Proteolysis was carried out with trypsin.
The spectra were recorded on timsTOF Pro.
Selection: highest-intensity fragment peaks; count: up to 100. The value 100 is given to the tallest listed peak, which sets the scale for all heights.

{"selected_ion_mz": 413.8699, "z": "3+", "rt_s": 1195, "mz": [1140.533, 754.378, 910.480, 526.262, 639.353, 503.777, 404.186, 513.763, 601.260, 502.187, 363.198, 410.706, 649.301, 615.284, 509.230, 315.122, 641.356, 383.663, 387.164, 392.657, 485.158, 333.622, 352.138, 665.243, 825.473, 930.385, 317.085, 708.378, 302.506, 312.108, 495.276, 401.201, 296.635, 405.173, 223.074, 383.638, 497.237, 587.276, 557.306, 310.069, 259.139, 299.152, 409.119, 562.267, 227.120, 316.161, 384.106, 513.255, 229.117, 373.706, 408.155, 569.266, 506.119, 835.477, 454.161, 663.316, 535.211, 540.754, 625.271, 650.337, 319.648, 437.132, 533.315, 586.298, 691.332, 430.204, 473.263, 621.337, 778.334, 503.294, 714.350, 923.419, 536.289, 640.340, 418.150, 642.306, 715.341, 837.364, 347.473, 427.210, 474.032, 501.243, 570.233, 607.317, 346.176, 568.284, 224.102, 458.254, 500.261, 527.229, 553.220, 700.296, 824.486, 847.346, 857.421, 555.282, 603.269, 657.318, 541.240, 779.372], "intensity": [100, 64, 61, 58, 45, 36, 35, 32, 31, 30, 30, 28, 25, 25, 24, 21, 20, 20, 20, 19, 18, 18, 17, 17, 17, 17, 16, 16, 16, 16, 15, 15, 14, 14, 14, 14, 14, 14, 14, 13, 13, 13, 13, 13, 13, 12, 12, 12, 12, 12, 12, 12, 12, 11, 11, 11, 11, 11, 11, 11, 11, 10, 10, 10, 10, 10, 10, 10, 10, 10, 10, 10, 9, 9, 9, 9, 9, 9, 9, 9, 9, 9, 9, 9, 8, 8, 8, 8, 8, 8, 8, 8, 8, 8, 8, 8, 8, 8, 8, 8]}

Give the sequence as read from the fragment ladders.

The neutral mass of the precursor (m/z 413.8699, 3+) is 1238.588 Da.

y series, C-terminal residue first, counted from water plus a proton (19.018):
y? 363.198: +344.180 = an unresolved gap
y? 526.262: +163.064 = Y
y? 639.353: +113.091 = L/I
y? 754.378: +115.025 = D
y? 910.480: +156.102 = R
y? 1140.533: +230.053 = perhaps D + D
Last y -> MH+ (whole peptide): 99.06 = V

b ladder as read from the N-terminus, with a proton (1.007) as the base:
b? 601.260: +600.253 = an unresolved gap
b? 714.350: +113.090 = L/I

The steps fix V{230.053}RDLY{344.180}, where a mass stands for residues that they leave open. Any L could be I.

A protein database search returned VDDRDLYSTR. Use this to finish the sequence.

230.053: DD, 230.054 by calculation
344.180: STR, 344.181 by calculation
Its calculated mass is 1238.589 Da, and the precursor gives 1238.588.

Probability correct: 0.99
Fragment matches: 1140.53 y9 | 754.38 y6 | 910.48 y7 | 526.26 y4 | 639.35 y5 | 601.26 b5 | 363.20 y3 | 509.23 y4-NH3 | 387.16 internal DDR | 259.14 y2-NH3 | 513.26 y8++ | 430.20 b7-H2O++ | 621.34 y5-H2O | 714.35 b6 | 346.18 y3-NH3